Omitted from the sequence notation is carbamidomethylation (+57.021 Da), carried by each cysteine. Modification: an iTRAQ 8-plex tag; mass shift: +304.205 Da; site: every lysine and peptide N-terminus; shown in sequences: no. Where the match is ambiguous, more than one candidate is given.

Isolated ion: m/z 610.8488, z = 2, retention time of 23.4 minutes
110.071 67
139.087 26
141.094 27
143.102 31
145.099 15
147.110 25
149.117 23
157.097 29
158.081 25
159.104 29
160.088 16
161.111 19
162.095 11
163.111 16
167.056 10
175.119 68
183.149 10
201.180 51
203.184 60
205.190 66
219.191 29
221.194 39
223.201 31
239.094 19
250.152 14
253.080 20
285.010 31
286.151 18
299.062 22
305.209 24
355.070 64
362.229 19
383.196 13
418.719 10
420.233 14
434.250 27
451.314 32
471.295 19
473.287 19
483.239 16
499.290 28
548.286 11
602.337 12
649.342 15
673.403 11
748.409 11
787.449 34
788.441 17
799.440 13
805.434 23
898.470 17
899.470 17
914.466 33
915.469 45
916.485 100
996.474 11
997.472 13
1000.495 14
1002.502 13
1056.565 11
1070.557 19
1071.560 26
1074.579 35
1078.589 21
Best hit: ENTVGLQR (fairly confident, 90%)
PTMs: only the fixed ones | Formula: C44[13C]7H89N16[15N]O17 | Theoretical neutral mass: 1219.6828 Da | Cleavages seen: 6 of 7 | Measured neutral mass: 1219.683 Da
Labelled peaks:
175.119,y1
286.151,y2-NH3
434.250,b1
473.287,y4
602.337,p-NH3^2+
649.342,b3
673.403,y6
748.409,b4
787.449,y7
805.434,b5

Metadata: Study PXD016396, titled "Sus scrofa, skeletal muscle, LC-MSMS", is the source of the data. Species of origin: Sus scrofa domesticus. Conditions of this sample: run type: fraction series; strain: Duroc x Landrace x Large White crossbred; material: longissimus dorsi skeletal muscle; multiplexed diets: control (1.31% lysine), lysine deficiency (0.83% lysine), lysine rescue, pooled reference; fraction: 10. The protease used was trypsin. Instrument = Orbitrap Fusion; fragmentation = HCD.